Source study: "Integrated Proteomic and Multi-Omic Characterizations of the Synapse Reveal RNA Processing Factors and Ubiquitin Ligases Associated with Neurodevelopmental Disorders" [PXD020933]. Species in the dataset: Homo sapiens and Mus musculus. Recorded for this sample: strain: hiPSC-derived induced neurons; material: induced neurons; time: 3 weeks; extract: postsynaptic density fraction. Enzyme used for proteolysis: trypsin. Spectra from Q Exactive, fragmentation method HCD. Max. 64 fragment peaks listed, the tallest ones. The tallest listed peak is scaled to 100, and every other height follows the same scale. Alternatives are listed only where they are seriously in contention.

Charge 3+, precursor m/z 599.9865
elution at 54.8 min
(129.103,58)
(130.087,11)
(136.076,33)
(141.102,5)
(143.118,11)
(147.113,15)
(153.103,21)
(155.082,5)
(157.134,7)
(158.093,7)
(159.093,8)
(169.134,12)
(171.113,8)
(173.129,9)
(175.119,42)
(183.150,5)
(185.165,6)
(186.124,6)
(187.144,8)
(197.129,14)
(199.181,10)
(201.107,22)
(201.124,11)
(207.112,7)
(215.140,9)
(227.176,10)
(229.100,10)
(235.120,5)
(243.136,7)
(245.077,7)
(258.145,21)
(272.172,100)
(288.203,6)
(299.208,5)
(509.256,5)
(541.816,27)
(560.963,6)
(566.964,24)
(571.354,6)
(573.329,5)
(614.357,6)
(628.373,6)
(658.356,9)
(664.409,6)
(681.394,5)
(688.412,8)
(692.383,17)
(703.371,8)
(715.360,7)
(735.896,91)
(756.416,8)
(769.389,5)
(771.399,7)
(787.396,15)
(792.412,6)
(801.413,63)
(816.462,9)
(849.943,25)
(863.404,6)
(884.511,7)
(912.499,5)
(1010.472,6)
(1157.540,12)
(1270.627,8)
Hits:
* VPMSSVDLGRPVQAWR (confidence 99%)
Calculated mass: 1796.9356 Da | Error: +1.2 ppm | Cleavages seen: 7 of 15 | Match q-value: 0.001 | Species: Homo sapiens
Peak identities: 158.093: y_1-17 | 159.093: W immonium | 169.134: a_2 | 175.119: y_1 | 197.129: b_2 | 541.816: y_9^2 | 566.964: y_15^3 | 692.383: y_12^2 | 735.896: y_13^2 | 756.416: y_6 | 792.412: y_14-18^2 | 801.413: y_14^2 | 849.943: y_15^2